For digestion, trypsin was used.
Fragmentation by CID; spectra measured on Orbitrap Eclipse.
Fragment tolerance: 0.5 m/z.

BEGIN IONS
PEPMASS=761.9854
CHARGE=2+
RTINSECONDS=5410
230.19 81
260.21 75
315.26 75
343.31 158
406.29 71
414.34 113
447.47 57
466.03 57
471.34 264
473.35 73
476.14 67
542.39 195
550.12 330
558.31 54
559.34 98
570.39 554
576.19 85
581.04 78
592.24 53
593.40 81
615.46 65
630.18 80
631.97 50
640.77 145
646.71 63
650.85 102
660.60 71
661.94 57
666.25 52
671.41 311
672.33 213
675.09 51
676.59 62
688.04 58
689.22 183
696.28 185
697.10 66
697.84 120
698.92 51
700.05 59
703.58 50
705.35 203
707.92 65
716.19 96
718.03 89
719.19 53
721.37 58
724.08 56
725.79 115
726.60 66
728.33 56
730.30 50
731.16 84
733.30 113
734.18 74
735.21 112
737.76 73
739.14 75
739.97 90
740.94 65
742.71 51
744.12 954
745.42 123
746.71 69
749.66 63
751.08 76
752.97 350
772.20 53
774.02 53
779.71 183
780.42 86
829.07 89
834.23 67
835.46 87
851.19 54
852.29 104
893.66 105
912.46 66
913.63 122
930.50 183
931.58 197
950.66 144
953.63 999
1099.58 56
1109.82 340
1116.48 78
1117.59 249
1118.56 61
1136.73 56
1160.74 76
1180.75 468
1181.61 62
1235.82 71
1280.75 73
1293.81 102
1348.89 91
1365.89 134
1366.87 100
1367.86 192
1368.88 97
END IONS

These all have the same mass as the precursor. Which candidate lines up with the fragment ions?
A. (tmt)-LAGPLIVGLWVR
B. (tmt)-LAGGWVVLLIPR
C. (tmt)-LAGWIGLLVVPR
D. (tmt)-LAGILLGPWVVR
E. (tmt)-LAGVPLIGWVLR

(tmt)-LAGVPLIGWVLR, listed as E. The number of matched b and y ions is 9 for A, 7 for B, 7 for C, 8 for D and 14 for E.

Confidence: 0.99
Annotated peaks:
- y8, 953.63
- b4, 570.39
- y11, 1180.75
- p-18^2, 752.97
- y10, 1109.82
- b3, 471.34
- a4, 542.39
- b1, 343.31
- b8, 950.66
- b2, 414.34
- b7, 893.66
- b11, 1348.89
- b6, 780.42
- a1, 315.26
- b10, 1235.82
- y11 isotope, 1181.61
- b9, 1136.73